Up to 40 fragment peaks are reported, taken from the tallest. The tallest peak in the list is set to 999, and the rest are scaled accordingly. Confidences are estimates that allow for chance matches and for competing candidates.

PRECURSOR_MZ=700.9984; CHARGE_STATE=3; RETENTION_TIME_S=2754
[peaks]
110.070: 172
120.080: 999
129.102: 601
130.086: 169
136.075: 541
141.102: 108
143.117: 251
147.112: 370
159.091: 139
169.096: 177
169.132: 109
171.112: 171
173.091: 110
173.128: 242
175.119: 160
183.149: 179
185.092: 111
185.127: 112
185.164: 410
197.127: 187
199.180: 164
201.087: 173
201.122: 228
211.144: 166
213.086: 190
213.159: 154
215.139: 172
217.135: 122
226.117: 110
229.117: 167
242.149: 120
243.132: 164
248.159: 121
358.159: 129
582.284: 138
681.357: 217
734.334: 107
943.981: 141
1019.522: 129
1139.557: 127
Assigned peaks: y1 +K at 147.112, y5 at 582.284, y6 +V at 681.357, y10 at 1139.557, b2 +AE at 201.087, y1-18 at 129.102, y1-17 at 130.086, a2 at 173.091, imm. F at 120.080, imm. Y at 136.075
Match: AEELENFEPDFVVYNASK
Confidence: likely
Observed mass: 2099.973 Da

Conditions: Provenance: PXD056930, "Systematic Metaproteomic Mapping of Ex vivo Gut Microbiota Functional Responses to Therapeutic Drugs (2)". Sample details: organism: human gut metagenome; material: feces (ex vivo cultured gut microbiota). The protease here was trypsin. Fragmentation: HCD; instrument: Orbitrap Exploris 480.